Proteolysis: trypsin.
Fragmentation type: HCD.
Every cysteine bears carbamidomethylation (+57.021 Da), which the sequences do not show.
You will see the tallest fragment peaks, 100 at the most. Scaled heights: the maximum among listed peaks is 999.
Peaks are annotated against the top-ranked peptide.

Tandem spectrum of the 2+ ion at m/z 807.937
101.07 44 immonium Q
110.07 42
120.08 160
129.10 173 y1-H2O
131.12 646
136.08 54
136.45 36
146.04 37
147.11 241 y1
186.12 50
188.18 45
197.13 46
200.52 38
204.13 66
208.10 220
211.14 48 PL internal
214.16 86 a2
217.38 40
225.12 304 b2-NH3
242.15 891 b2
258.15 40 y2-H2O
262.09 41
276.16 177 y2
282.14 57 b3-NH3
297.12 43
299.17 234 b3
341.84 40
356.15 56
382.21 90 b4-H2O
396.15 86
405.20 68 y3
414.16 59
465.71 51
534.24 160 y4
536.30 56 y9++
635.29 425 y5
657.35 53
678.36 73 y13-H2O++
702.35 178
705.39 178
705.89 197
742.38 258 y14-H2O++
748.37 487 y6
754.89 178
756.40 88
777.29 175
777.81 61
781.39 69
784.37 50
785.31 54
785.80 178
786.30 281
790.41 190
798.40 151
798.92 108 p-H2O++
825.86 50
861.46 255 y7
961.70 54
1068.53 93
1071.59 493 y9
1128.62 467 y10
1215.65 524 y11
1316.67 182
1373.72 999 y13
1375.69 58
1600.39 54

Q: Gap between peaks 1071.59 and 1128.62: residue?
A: The step is 57.03; glycine (G) has residue mass 57.02 and matches it.

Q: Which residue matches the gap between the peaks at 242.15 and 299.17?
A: The gap comes to 57.02. The residue that fits is glycine (G), residue mass 57.02.

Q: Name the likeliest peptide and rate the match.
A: LQGTSGPLLLTEEEK
Confidence in the match: high, 99%
Alternative assignments: -

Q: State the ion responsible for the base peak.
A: At m/z 1373.72 the ion is y13, which denotes the last 13 residues (GTSGPLLLTEEEK), charge 1+.